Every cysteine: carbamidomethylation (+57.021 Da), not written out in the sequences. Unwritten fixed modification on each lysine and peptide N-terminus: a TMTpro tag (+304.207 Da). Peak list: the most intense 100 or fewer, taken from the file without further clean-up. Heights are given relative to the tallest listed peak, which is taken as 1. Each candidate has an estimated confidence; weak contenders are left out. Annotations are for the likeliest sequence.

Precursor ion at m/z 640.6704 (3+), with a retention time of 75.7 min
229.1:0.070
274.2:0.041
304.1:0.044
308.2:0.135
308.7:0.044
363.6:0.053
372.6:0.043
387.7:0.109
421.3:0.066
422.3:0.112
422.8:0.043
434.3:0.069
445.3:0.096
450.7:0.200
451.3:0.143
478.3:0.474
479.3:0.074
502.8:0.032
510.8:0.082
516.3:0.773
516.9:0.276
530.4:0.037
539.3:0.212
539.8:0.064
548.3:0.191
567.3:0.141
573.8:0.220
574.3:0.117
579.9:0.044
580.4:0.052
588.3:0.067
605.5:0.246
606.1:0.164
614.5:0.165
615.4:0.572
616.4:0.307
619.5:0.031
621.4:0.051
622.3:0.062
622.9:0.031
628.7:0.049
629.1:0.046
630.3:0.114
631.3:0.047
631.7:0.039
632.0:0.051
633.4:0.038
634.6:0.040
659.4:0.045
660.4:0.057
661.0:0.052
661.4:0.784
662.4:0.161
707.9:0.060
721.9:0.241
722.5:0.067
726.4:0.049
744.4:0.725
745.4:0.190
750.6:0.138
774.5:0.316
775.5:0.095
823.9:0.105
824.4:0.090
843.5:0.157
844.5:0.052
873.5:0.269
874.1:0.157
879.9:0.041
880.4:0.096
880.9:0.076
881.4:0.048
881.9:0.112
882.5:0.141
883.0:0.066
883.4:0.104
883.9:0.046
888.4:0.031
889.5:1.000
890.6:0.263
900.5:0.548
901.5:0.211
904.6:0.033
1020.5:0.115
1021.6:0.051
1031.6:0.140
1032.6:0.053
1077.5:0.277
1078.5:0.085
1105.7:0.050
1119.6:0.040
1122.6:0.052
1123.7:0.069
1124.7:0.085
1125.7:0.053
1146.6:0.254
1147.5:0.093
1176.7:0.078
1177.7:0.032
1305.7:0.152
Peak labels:
274.2: y2+ +VR
421.3: y3+ +F
478.3: y4+ +G
615.4: y5+ +H
308.2: y5++
744.4: y6+ +E
843.5: y7+ +V
422.3: y7++
900.5: y8+ +G
450.7: y8++
1031.6: y9+ +M
516.3: y9++
1146.6: y10+ +D
573.8: y10++
630.3: y11++ +I
434.3: b1+ +E
548.3: b3+ +GG
661.4: b4+ +L
774.5: b5+ +I
889.5: b6+ +D
1020.5: b7+ +M
510.8: b7++
1077.5: b8+ +G
539.3: b8++
1176.7: b9+ +V
1305.7: b10+ +E
721.9: b11++ +H
750.6: b12++ +G
823.9: b13++ +F
873.5: b14++ +V
726.4: y6-H2O+
882.5: y8-H2O+
579.9: b9-H2O++
633.4: a4+
479.3: y4+ 13C
616.4: y5+ 13C
662.4: b4+ 13C
745.4: y6+ 13C
775.5: b5+ 13C
844.5: y7+ 13C
890.6: b6+ 13C
901.5: y8+ 13C
1021.6: b7+ 13C
1032.6: y9+ 13C
1078.5: b8+ 13C
1147.5: y10+ 13C
1177.7: b9+ 13C
Plausible peptides:
- EGGLIDMGVEHGFVR 99%
Chemical formula: C78[13C]7H135N21[15N]2O25S; Theoretical neutral mass: 1918.9896 Da; Explained intensity: 73%; Bond coverage: 13 of 14; From protein: Protein RecA (recA, A0ABY3WGF8); Residues: 271-285; Species: Streptomyces formicae; Precursor neutral mass: 1918.989 Da; Order not shown by the fragments: none

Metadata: Taxonomy: Streptomyces formicae. Experimental condition: material: whole-cell biomass; medium: SFM agar; time: 5 days growth. The protease here was trypsin. Fragmentation: CID; instrument: Orbitrap Eclipse. Fragments were measured at unit resolution, so match them within 0.5 m/z.